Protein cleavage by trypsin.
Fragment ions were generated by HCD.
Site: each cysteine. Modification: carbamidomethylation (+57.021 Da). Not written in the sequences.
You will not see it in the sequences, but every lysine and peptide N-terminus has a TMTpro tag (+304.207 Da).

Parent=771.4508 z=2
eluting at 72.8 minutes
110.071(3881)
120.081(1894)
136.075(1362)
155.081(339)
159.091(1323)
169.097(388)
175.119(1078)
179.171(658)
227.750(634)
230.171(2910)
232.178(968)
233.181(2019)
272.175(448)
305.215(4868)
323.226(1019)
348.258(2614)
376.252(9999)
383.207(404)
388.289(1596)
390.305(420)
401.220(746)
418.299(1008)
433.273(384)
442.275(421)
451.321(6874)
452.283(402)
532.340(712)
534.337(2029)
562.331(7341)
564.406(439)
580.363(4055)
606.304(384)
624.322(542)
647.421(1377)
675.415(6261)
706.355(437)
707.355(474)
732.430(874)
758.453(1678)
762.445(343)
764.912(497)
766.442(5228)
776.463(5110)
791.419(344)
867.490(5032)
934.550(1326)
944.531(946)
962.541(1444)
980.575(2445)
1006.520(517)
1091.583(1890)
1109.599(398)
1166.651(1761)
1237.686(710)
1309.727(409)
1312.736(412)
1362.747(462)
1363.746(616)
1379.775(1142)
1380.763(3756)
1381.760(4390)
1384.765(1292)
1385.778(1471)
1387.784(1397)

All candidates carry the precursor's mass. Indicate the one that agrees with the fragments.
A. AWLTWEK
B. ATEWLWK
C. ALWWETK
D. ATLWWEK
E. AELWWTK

Answer: A

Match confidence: 99%
Peak identities: 159.091 -> Imm-W, 305.215 -> cleaved tag, 348.258 -> a1, 376.252 -> b1, 383.207 -> int. WLT-H2O, 401.220 -> int. WLT, 451.321 -> y1, 534.337 -> a2, 562.331 -> b2, 580.363 -> y2, 647.421 -> a3, 675.415 -> b3, 758.453 -> b4-H2O, 762.445 -> p-H2O(2+), 766.442 -> y3, 776.463 -> b4, 867.490 -> y4, 934.550 -> a5, 944.531 -> b5-H2O, 962.541 -> b5, 980.575 -> y5, 1091.583 -> b6, 1166.651 -> y6